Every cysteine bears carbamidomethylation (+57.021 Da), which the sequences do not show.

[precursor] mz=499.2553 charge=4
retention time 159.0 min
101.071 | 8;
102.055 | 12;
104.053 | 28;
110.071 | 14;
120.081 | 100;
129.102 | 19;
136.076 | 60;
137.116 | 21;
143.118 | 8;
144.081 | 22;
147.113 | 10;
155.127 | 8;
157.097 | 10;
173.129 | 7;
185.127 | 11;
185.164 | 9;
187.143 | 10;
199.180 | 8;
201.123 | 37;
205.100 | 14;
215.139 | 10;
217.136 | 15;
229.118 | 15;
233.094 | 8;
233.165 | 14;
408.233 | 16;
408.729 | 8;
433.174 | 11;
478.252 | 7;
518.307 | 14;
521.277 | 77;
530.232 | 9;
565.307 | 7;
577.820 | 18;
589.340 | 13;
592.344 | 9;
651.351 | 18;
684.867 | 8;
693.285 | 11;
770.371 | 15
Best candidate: TMEAPYFLPEHIFRDK (confidence 99%)
Modifications: none; Molecular formula: C93H136N22O25S; Monoisotopic mass: 1992.9768 Da; Mass error: +7.7 ppm; Cleavages seen: 9 of 15; Source protein: Protein EFR3 homolog A (EFR3A, Q14156); Organism: Homo sapiens; Measured neutral mass: 1992.992 Da; Stretches of unproven order: T1-M2, E3-A4, P9-E10, H11-I12, F13-D15
Peak labels:
mz,ion
102.055,immonium E
104.053,immonium M
110.071,immonium H
120.081,immonium F
129.102,y1-H2O+
136.076,immonium Y
147.113,y1+
205.100,a2+
233.094,b2+
408.233,y6++
433.174,b4+
521.277,y8++
530.232,b5+
565.307,y4+
577.820,y9++
651.351,y10++
693.285,b6+

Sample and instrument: The sample material stems from Homo sapiens. Sample conditions: material: prostate tissue (FFPE radical prostatectomy); extract: whole cell protein extract, SAX fractionated; method: Super-SILAC spike-in reference, Q Exactive. Digestion was done with trypsin. Fragmentation mode: HCD.